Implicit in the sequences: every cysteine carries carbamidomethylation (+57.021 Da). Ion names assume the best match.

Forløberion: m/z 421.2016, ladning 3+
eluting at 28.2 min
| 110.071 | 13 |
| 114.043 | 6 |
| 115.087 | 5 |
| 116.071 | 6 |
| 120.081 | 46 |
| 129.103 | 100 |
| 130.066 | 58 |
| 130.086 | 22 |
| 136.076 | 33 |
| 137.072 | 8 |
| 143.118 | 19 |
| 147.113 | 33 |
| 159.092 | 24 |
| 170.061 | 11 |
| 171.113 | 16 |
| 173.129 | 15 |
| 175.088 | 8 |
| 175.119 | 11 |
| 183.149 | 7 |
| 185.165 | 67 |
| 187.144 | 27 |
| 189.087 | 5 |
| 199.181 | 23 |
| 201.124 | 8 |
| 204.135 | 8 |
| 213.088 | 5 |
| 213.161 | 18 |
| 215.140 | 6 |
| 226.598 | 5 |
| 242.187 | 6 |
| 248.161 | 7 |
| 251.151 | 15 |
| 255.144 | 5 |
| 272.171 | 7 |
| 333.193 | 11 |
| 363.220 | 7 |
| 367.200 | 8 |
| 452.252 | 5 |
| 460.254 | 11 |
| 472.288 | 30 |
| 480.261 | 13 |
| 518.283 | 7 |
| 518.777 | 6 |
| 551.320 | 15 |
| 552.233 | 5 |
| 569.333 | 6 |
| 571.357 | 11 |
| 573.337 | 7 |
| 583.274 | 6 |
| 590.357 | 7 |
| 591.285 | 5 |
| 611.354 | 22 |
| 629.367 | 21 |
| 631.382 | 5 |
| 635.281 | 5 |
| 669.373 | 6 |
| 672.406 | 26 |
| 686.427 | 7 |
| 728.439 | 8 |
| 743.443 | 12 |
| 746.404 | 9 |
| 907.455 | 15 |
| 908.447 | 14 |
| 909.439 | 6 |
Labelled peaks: 147.113 is y(1) | 333.193 is y(2) | 480.261 is y(3) | 251.151 is b(2) | 129.103 is y(1)-H2O | 130.086 is y(1)-NH3 | 635.281 is b(6)-H2O | 110.071 is immonium H | 120.081 is immonium F | 159.092 is immonium W
Sequences that fit:
1. LHEGDTEFWK | 99%
Monoisotopic mass: 1260.5775 Da
Error: +4.3 ppm
Explained intensity: 29%
Bond coverage: 4 of 9
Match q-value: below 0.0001
Neutral mass: 1260.583 Da
Residues whose order the peaks leave open: L1-H2, E3-E7

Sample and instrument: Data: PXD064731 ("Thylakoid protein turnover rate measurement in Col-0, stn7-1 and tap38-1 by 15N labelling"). The sample material stems from Arabidopsis thaliana. The digestion used trypsin. Setup: Orbitrap Exploris 240, HCD.